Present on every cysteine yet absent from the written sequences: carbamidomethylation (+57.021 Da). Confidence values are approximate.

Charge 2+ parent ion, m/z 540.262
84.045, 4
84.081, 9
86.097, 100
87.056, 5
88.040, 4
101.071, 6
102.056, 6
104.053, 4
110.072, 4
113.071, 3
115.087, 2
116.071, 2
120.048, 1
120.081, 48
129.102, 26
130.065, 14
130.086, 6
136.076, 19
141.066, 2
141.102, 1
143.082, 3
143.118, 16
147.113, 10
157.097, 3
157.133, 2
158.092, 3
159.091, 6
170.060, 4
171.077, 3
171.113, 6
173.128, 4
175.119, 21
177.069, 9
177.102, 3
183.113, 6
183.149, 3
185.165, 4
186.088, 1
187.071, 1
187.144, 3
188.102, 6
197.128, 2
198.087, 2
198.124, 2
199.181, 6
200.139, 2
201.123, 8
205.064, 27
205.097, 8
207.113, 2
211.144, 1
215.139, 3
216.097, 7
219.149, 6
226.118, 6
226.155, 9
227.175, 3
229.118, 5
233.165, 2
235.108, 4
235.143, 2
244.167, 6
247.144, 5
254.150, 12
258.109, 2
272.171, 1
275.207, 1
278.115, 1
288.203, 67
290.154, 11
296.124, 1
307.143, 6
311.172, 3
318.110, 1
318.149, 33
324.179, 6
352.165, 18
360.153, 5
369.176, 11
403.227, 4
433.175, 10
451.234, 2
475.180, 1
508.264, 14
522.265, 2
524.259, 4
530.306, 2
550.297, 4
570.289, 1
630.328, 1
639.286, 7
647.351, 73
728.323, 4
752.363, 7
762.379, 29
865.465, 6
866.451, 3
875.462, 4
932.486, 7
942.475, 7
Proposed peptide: M[+15.9949]GIDPFDIR
Confidence: 0.99
Chemical formula: C47H74N12O15S
Share of listed intensity explained: 63%
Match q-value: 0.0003
Precursor neutral mass: 1078.509 Da
Stretches of unproven order: none
Ions assigned: 175.119 y1, 288.203 y2, 403.227 y3, 550.297 y4, 647.351 y5, 324.179 y5(2+), 762.379 y6, 875.462 y7, 932.486 y8, 205.064 b2, 318.149 b3, 433.175 b4, 158.092 y1-NH3, 630.328 y5-NH3, 141.066 b2-CH4SO, 254.150 b3-CH4SO, 369.176 b4-CH4SO, 728.323 b7-CH4SO, 120.048 a1, 177.069 a2, 290.154 a3, 508.264 precursor-CH4SO(2+), 143.118 int. GI-CO, 171.113 int. GI, 201.123 int. ID-CO, 229.118 int. ID, 360.153 int. DPF, 475.180 int. DPFD, 86.097 immonium L/I, 88.040 immonium D, 104.053 immonium M, 120.081 immonium F

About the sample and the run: Proteolytic enzyme: trypsin.